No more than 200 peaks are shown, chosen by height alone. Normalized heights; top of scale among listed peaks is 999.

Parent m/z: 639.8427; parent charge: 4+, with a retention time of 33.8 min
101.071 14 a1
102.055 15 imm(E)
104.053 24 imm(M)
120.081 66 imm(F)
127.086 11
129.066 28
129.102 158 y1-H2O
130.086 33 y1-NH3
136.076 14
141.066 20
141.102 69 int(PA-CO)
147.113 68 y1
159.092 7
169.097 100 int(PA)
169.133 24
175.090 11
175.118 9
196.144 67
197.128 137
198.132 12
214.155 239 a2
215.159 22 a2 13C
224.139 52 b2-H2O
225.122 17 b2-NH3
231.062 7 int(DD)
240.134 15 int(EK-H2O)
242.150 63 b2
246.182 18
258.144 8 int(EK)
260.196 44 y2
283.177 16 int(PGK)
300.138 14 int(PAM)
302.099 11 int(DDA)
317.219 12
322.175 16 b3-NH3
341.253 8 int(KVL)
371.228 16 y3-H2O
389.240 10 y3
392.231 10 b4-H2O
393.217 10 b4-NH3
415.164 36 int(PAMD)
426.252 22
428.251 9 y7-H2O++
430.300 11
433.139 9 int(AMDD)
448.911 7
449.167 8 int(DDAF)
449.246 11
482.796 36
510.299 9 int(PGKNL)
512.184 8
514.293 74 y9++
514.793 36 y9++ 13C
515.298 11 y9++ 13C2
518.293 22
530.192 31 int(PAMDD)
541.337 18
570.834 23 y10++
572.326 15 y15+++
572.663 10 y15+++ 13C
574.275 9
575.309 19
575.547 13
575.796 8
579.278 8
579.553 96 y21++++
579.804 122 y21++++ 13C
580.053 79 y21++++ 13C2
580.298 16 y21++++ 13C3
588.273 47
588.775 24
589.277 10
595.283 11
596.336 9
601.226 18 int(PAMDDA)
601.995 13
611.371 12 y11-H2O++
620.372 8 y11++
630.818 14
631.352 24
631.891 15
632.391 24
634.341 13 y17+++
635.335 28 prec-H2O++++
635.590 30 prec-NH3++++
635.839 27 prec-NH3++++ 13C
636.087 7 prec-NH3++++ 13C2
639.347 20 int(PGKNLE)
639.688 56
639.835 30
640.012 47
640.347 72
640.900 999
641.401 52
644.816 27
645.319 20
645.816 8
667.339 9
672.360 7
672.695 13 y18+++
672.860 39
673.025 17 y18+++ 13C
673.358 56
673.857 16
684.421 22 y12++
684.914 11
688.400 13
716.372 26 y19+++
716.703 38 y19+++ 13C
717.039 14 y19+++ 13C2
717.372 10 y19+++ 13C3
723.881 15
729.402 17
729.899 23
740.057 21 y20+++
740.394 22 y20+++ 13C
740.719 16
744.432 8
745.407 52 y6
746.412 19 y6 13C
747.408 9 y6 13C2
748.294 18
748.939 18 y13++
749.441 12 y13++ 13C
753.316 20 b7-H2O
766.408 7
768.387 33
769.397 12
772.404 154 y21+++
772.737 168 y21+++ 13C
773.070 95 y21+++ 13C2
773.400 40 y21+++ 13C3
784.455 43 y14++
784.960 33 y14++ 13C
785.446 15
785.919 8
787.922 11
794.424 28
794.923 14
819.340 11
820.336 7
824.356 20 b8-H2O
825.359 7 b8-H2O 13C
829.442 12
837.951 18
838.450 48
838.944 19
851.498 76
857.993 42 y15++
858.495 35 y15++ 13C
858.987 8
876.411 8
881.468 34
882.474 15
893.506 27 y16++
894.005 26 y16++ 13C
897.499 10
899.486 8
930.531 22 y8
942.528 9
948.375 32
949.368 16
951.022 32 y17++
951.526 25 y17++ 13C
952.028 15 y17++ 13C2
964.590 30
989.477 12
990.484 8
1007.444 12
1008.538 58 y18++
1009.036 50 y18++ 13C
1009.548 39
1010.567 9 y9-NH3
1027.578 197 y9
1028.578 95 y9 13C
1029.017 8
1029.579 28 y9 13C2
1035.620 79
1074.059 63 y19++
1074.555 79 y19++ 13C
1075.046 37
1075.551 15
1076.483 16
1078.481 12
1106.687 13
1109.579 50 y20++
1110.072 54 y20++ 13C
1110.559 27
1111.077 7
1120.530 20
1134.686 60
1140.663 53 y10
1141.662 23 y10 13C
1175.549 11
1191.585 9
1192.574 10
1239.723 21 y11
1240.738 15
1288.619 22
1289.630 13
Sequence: QLPAMDDAFAEKVLPGKNLEELK
Posterior probability: 99%
Calculated monoisotopic mass: 2555.3305 Da
Precursor error: +4.4 ppm
Share of listed intensity explained: 54%
Bonds covered: 18 of 22
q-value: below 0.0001
Precursor neutral mass: 2555.342 Da
Order not fixed by the main ion series: Q1-L2, G16-K17, N18-E20

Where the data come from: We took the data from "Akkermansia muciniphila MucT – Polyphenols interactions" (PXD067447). Sample species: Akkermansia muciniphila ATCC BAA-835. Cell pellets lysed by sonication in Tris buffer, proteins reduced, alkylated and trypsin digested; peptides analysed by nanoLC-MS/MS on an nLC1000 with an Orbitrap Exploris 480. Protease used: trypsin. Fragmentation was carried out by HCD, with Orbitrap Exploris 480 as the instrument.